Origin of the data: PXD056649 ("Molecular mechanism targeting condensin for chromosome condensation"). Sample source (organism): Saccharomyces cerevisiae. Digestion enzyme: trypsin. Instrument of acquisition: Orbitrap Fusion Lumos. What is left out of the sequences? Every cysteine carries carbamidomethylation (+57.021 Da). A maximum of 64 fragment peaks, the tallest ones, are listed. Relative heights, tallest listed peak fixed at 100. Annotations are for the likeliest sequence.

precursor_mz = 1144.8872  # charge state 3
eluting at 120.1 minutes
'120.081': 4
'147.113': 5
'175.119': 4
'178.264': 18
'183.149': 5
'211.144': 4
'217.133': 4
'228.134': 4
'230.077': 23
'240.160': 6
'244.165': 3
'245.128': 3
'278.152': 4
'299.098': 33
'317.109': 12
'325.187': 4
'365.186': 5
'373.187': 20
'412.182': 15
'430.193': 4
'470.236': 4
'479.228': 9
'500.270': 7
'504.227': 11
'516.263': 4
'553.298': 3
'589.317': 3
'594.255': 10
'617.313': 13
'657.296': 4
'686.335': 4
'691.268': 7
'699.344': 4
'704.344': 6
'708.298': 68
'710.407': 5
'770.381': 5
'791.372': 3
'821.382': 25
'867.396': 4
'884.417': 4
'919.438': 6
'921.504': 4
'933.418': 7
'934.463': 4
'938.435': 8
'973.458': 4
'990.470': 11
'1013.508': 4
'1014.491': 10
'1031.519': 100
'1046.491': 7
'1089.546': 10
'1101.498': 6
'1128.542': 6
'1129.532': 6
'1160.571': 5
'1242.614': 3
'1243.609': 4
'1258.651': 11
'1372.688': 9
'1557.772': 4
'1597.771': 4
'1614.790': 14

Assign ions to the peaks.
| m/z | ion |
|---|---|
| 147.113 | y1+ |
| 278.152 | y2+ |
| 365.186 | y3+ |
| 479.228 | y4+ |
| 594.255 | y5+ |
| 708.298 | y6+ |
| 821.382 | y7+ |
| 934.463 | y8+ |
| 1031.519 | y9+ |
| 516.263 | y9++ |
| 1258.651 | y11+ |
| 1372.688 | y12+ |
| 1557.772 | y14+ |
| 1614.790 | y15+ |
| 230.077 | b2+ |
| 317.109 | b3+ |
| 430.193 | b4+ |
| 933.418 | b8+ |
| 1046.491 | b9+ |
| 691.268 | y6-NH3+ |
| 1013.508 | y9-H2O+ |
| 1014.491 | y9-NH3+ |
| 1128.542 | y10-NH3+ |
| 770.381 | y14-H2O++ |
| 1597.771 | y15-NH3+ |
| 299.098 | b3-H2O+ |
| 412.182 | b4-H2O+ |
| 183.149 | int(LP-CO) |
| 211.144 | int(LP) |
| 217.133 | int(PF-CO) |
| 228.134 | int(NL) |
| 245.128 | int(PF) |
| 325.187 | int(LNP) |
| 373.187 | int(PFQ) |
| 470.236 | int(QNLN) |
| 504.227 | int(PFQM) |
| 553.298 | int(PLIND) |
| 617.313 | int(PFQML) |
| 704.344 | int(PFQMLS) |
| 120.081 | immonium F |

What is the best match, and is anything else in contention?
{"NDSLPFQMLSSGAAVATQGGQNLNPLINDNSMK": "almost certain, 99%"}

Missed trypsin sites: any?
It has none.

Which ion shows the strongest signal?
At m/z 1031.519: y9+, corresponding to the last 9 residues (PLINDNSMK), charge 1+.